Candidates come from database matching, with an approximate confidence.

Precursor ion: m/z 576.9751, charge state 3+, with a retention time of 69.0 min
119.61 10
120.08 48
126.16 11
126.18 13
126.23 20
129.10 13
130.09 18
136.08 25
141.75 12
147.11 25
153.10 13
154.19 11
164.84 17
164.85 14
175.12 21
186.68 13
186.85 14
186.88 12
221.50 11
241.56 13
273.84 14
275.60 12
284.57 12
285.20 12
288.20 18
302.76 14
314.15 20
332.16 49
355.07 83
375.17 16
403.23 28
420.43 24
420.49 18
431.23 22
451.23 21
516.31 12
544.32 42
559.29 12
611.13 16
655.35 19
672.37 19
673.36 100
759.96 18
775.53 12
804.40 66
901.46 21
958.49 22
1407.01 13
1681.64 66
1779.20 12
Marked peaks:
mz,ion
175.12,y1 +R
288.20,y2 +L
544.32,y4 +QQ
673.36,y5 +E
804.40,y6 +M
901.46,y7 +P
451.23,y7++
958.49,y8 +G
375.17,b3 +NPY
559.29,b5 +LA
672.37,b6 +L
655.35,b6-NH3
136.08,imm. Y
Best hit: NPYLALVGPMEQQLR
Confidence: 0.99
Calculated mass: 1727.9029 Da | Precursor mass error: +0.3 ppm | Backbone bonds with an ion: 10 of 14 | Source protein: Heat shock protein 23 (Hsp23, P02516) | Residues: 33-47 | Precursor neutral mass: 1727.903 Da | Order not fixed by the main ion series: N1-Y3, L4-A5

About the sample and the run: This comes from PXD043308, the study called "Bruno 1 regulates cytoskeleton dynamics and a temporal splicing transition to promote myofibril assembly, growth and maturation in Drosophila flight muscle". Sample source (organism): Drosophila melanogaster. Experimental condition: material: flight muscle. Cleavage enzyme: trypsin. Fragment spectra were generated by HCD and measured on Q Exactive HF.